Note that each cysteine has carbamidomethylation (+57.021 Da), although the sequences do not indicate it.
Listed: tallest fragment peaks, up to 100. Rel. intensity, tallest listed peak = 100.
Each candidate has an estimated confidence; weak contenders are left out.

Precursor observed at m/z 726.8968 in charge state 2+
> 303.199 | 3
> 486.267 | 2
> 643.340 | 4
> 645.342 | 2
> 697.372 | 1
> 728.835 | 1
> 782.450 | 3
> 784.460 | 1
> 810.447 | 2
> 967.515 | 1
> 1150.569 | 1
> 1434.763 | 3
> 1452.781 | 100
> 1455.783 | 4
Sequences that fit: {"SRELPNLPQDGVK": 0.90}
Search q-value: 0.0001 | Protein match: Dihydrolipoyl dehydrogenase (SAMN05444388_102205, A0A1M5IQ39) | Taxon: Flavobacterium johnsoniae | Order not fixed by the main ion series: S1-L4, P5-N6, P8-D10, G11-K13
Interpreted peaks:
ion	m/z
y3	303.199
y6	643.340
y9	967.515
b4	486.267
b6	697.372
b7	810.447
b10	1150.569
a7	782.450
precursor	1452.781

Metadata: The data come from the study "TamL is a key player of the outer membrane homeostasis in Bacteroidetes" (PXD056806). In terms of species, the sample is from Flavobacterium johnsoniae. Sample conditions: medium: CYE medium. For digestion, trypsin was used. Spectra were acquired on timsTOF Pro.